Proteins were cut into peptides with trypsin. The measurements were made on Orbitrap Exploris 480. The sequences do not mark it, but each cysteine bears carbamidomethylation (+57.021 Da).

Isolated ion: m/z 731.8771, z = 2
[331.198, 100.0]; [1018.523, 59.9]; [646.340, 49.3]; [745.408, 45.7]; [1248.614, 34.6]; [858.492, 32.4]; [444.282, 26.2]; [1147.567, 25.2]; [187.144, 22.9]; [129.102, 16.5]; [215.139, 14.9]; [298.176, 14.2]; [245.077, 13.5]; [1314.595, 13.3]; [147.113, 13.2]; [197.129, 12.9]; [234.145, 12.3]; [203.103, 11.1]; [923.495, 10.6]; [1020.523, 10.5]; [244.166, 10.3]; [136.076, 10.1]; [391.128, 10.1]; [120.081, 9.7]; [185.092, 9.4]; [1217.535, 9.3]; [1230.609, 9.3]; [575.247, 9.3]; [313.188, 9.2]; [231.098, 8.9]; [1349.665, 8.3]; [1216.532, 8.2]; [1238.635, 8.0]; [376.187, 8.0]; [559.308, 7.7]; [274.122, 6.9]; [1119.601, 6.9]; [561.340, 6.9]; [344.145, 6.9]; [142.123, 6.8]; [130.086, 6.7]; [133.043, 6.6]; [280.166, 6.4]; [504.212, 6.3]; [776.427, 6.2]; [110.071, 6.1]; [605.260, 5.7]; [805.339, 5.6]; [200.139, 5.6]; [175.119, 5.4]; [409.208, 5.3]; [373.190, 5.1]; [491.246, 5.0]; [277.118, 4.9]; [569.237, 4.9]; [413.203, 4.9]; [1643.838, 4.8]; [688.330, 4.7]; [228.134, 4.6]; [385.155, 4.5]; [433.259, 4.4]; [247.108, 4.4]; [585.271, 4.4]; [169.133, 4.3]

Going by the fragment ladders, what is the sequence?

The precursor m/z of 731.8771 at charge 2+ translates to a neutral mass of 1461.740 Da.

y series | from C-terminus | start H2O + H+ (19.018):
y1 147.113: +128.095 = K
y2 234.145: +87.032 = S
y3 331.198: +97.053 = P
y4 444.282: +113.084 = L/I
y5 559.308: +115.026 = D
y6 646.340: +87.032 = S
y7 745.408: +99.068 = V
y8 858.492: +113.084 = L/I
y9 1018.523: +160.031 = C(+57.02)
y10 1147.567: +129.044 = E
y11 1248.614: +101.047 = T
y12 1349.665: +101.051 = T
Mass difference, last y ion to MH+: 113.08 = L/I

b ladder, starting at 1.007 for a proton, read from the N-terminus:
b2 215.139: +214.132 = a gap (could be L/I + T, in either order)
b? 605.260: +390.121 = a stretch of undetermined residues

Match: LTTECLVSDIPSK, calculated mass 1461.738 Da. The masses do not tell L from I, so that choice is not read from the ladders.

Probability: 99%
Fragment ions: 147.113 = y1+ | 234.145 = y2+ | 331.198 = y3+ | 444.282 = y4+ | 559.308 = y5+ | 646.340 = y6+ | 745.408 = y7+ | 858.492 = y8+ | 1018.523 = y9+ | 1147.567 = y10+ | 1248.614 = y11+ | 1349.665 = y12+ | 215.139 = b2+ | 605.260 = b5+ | 129.102 = y1-H2O+ | 130.086 = y1-NH3+ | 313.188 = y3-H2O+ | 1230.609 = y11-H2O+ | 197.129 = b2-H2O+ | 298.176 = b3-H2O+ | 187.144 = a2+ | 185.092 = int(PS) | 203.103 = int(TT) | 231.098 = int(TE) | 274.122 = int(CL) | 373.190 = int(CLV) | 391.128 = int(TEC) | 413.203 = int(SDIP) | 504.212 = int(TECL) | 133.043 = imm. C(cam)